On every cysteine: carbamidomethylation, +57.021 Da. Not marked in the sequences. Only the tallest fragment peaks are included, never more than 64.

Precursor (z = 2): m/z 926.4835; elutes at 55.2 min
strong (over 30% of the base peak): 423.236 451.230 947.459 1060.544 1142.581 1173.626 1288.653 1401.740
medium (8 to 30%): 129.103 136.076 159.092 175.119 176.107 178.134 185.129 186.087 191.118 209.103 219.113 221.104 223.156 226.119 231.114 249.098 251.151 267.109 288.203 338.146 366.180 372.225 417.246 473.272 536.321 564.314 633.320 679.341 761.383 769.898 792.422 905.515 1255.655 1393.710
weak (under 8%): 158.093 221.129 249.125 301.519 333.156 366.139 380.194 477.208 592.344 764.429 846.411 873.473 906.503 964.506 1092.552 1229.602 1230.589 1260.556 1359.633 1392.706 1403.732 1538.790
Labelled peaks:
ion	m/z
y10	1288.653
y7	947.459
b4	451.230
y11	1401.740
y8	1060.544
y9	1173.626
a4	423.236
b6	679.341
y1	175.119
internal-EH	267.109
y2	288.203
b7	792.422
b5	564.314
y3	417.246
internal-HI	251.151
a5	536.321
internal-HI-CO	223.156
y6	761.383
b8	905.515
y5	633.320
internal-EH-H2O	249.098
y12 2+	769.898
b2	185.129
internal-AEH	338.146
internal-HID	366.180
W immonium	159.092
y12	1538.790
internal-EHI	380.194
a7	764.429
y1-NH3	158.093
Match: LAEHIDLIWQTDELR
Probability correct: 0.99
Mods: none; Chemical formula: C83H130N22O26; Precursor error: -0.1 ppm; Share of listed intensity explained: 70%; Order not fixed by the main ion series: L1-A2, T11-D12

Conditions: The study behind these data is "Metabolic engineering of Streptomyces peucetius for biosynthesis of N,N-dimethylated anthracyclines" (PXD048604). The sample derives from Streptomyces peucetius subsp. caesius. The protein sample was treated with trypsin for digestion. The instrument was Q Exactive HF, and the fragmentation method was HCD.